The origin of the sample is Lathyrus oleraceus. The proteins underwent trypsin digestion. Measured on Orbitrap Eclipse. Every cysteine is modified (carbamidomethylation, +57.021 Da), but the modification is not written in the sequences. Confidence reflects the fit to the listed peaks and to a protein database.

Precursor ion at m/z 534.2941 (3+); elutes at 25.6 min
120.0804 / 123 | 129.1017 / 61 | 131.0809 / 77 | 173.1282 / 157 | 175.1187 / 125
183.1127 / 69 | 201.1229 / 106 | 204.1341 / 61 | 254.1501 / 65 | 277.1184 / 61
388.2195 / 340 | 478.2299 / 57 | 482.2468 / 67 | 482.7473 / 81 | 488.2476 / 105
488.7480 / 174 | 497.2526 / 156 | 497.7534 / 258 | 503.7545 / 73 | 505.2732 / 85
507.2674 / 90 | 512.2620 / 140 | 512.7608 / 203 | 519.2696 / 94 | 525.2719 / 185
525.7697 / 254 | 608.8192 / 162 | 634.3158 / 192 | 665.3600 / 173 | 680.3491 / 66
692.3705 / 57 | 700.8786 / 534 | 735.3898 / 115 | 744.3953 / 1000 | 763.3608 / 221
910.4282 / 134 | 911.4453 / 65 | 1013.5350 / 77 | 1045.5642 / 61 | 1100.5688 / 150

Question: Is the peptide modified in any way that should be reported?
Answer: No modification to report.

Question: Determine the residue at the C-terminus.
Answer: Lysine [K].

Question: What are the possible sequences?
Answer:
1. ISALSNDRDKLPSGK | 0.99

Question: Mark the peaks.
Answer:
y1-H2O	129.1017
a2	173.1282
b2-H2O	183.1127
b2	201.1229
y2	204.1341
b3-H2O	254.1501
y4	388.2195
b9-NH3 2+	478.2299
y11 2+	608.8192
y12 2+	665.3600
y13-NH3 2+	692.3705
y13 2+	700.8786
y14-H2O 2+	735.3898
y14 2+	744.3953
b10	1100.5688
Likely also present: SAFEESVGSR, charge 2, m/z 534.75; its peaks: y1 175.1187, y5 505.2732, y6 634.3158, y7 763.3608, y8 910.4282